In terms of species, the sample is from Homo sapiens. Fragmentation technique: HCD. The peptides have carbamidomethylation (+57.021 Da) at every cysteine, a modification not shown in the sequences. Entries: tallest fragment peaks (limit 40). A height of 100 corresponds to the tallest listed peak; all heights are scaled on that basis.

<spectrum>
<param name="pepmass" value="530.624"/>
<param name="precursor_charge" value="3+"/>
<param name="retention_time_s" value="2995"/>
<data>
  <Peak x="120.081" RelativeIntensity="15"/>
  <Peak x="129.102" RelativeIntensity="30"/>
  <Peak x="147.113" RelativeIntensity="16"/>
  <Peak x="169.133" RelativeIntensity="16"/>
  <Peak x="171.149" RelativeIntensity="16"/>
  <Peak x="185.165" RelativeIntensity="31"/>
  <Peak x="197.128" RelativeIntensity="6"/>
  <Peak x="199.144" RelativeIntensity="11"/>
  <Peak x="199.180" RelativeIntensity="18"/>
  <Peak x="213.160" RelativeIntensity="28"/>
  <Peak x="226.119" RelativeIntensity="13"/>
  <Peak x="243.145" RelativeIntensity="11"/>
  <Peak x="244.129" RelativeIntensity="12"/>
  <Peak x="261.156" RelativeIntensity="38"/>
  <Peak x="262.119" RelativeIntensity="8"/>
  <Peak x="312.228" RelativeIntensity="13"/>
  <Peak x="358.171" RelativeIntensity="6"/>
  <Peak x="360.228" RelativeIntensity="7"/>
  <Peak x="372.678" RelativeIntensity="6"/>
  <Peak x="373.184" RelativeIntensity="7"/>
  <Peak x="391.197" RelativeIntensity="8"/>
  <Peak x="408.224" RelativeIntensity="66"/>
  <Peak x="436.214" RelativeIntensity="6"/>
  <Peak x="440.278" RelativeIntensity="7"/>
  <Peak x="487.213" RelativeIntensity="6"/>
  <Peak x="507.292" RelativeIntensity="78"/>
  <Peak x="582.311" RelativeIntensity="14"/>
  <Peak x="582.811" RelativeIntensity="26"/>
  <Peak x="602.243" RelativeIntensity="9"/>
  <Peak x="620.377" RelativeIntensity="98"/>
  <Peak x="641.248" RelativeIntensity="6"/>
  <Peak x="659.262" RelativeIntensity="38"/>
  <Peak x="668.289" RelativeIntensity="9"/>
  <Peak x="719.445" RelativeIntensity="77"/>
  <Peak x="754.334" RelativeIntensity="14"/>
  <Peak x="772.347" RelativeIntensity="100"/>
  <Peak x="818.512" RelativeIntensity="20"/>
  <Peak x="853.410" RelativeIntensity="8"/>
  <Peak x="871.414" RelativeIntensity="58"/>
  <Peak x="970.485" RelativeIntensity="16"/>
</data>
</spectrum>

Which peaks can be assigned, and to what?
ion	m/z
b7	772.347
y5	620.377
y4	507.292
y6	719.445
y3	408.224
b8	871.414
y2	261.156
b6	659.262
internal LV-28	185.165
y1-18	129.102
internal LV	213.160
b11-18^2	582.811
y7	818.512
b9	970.485
y1	147.113
internal VV-28	171.149
immonium F	120.081
b7-18	754.334
internal LVV	312.228
b2-17	226.119
y2-17	244.129
internal VV	199.144
b2	243.145
b5	602.243
internal FN	262.119
b8-18	853.410
y3-17	391.197
y6^2	360.228
b4	487.213
b8^2	436.214
b6-18	641.248
b3	358.171

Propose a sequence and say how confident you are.
NKDEDGLVVLVFNK
How sure: 0.99